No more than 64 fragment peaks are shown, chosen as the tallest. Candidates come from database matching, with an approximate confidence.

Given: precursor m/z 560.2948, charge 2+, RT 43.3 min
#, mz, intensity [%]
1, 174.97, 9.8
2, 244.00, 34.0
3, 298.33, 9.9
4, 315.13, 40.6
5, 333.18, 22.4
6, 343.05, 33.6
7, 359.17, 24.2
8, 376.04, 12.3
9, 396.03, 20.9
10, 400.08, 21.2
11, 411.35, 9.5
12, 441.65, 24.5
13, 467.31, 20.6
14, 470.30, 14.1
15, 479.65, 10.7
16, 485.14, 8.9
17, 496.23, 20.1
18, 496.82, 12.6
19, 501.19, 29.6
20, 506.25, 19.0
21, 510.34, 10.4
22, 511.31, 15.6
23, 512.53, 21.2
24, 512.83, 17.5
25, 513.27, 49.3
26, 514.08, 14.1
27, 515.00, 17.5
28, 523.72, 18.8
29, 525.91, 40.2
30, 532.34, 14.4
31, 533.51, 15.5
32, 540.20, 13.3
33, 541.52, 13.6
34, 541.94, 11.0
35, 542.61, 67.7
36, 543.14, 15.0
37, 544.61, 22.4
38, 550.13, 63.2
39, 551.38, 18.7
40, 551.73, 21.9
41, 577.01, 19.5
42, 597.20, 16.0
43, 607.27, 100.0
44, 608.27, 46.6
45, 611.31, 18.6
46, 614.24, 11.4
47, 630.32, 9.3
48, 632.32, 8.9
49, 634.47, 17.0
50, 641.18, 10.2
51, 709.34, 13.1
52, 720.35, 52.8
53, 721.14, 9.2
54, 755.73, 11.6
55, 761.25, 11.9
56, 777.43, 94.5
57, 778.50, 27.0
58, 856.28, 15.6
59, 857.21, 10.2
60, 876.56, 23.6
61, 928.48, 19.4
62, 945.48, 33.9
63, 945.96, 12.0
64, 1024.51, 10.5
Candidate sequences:
1. GADVGITM[Oxidation]IAR (high, 99%)
Chemical formula: C46H82N14O16S
Calculated mass: 1118.5754 Da
Cleavages seen: 7 of 10
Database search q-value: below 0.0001
Labelled peaks: {"y1": 174.97, "b3": 244.00, "a4": 315.13, "b4": 343.05, "y3": 359.17, "b5": 400.08, "y9^2+ or b6-17": 496.23, "y4": 506.25, "b6": 513.27, "b6 M+1": 514.08, "precursor-18^2+": 551.38, "y5": 607.27, "y5 M+1": 608.27, "b7": 614.24, "y6": 720.35, "b8": 761.25, "y7": 777.43, "y7 M+1": 778.50, "b9-18": 856.28, "b9-18 M+1": 857.21, "y8": 876.56, "b10": 945.48}

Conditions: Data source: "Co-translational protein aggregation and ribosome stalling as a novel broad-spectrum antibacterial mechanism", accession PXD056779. In terms of species, the sample is from Escherichia coli. Recorded for this sample: material: cells. The digestion used trypsin. Spectrometer: LTQ Orbitrap Elite. The fragment scans are low resolution (about ±0.5 m/z).